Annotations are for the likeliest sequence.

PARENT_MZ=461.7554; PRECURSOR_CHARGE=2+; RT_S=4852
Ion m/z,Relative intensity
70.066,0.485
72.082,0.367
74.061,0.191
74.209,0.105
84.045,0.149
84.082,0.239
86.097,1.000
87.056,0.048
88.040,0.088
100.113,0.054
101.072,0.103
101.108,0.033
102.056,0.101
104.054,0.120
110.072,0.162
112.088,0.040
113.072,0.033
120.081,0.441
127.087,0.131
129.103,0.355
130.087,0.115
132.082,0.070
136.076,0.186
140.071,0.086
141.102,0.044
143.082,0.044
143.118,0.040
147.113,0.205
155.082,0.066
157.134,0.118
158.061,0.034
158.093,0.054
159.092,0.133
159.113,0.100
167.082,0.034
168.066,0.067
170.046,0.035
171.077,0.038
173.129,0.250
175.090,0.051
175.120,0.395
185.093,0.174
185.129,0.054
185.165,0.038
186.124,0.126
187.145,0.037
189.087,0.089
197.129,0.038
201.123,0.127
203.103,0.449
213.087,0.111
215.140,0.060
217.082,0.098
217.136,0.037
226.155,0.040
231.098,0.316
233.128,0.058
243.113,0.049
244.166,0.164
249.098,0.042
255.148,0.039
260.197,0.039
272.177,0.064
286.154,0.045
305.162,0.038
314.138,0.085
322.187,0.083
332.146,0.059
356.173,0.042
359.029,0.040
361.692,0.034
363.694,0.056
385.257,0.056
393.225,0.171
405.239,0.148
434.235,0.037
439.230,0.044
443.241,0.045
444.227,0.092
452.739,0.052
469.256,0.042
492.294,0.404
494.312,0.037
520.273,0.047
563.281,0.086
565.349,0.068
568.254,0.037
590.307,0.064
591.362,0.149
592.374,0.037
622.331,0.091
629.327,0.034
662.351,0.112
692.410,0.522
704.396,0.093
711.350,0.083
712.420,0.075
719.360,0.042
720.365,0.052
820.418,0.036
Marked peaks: [(175.120, "y1"), (322.187, "y2"), (393.225, "y3"), (492.294, "y4"), (591.362, "y5"), (692.410, "y6"), (231.098, "b2"), (332.146, "b3"), (158.093, "y1-17"), (305.162, "y2-17"), (213.087, "b2-18"), (314.138, "b3-18"), (74.061, "a1"), (203.103, "a2"), (72.082, "imm(V)"), (84.045, "imm(E-18)"), (102.056, "imm(E)"), (112.088, "imm(R-17)"), (120.081, "imm(F)")]
Proposed peptide: TETVVAFR (prob. 99%)
Elemental formula: C41H67N11O13; Cleavages seen: 6 of 7; Protein match: DNA-dependent protein kinase catalytic subunit (Prkdc, P97313); Residues: 3865-3872
Another precursor seems to contribute: DPFAHLPK (2+), giving y1 147.113, y2 244.166, y4 494.312, y5 565.349, b5 568.254, y6 712.420

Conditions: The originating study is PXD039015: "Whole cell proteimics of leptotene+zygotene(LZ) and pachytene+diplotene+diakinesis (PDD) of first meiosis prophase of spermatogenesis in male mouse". Taxon: Mus musculus. The sample was digested using trypsin. MS/MS on Q Exactive Plus, fragmentation by HCD.